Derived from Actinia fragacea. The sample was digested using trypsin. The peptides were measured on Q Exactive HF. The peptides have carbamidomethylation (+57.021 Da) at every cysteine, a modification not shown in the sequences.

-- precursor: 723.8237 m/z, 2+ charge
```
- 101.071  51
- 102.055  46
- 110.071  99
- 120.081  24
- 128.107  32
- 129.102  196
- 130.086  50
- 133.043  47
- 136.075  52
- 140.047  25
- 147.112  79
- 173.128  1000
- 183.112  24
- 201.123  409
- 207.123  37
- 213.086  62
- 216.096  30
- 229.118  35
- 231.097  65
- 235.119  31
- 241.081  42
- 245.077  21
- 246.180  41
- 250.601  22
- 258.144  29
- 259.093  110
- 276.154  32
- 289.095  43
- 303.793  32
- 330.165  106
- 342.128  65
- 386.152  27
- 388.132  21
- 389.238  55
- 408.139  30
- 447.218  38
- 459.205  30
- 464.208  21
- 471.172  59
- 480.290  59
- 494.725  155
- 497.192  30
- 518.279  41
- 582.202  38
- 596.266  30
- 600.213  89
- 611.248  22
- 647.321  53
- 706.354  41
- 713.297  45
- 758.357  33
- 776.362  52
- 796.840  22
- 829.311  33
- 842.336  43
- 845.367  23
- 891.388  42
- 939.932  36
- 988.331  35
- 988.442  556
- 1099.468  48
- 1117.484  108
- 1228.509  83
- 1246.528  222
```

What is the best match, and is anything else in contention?
TVEEPDEEELEK
Confidence in the match: fairly confident
Other possibilities: -

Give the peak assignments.
immonium E 102.06, y1-H2O 129.10, y1-NH3 130.09, y1 147.11, a2 173.13, b2-H2O 183.11, b2 201.12, int. PD 213.09, int. VE 229.12, int. EE-CO 231.10, int. EE-H2O 241.08, int. DE 245.08, y2-H2O 258.14, int. EE 259.09, y2 276.15, b3 330.17, int. EPD 342.13, int. EEE 388.13, y3 389.24, b4 459.21, int. EEPD 471.17, y8++ 494.73, y4 518.28, int. PDEEE 600.21, y5 647.32, int. PDEEEL 713.30, y6-H2O 758.36, y6 776.36, y7 891.39, y8 988.44, y9-H2O 1099.47, y9 1117.48, y10-H2O 1228.51, y10 1246.53

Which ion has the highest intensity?
At m/z 173.128: a2, corresponding to the first 2 residues (TV), charge 1+, minus CO.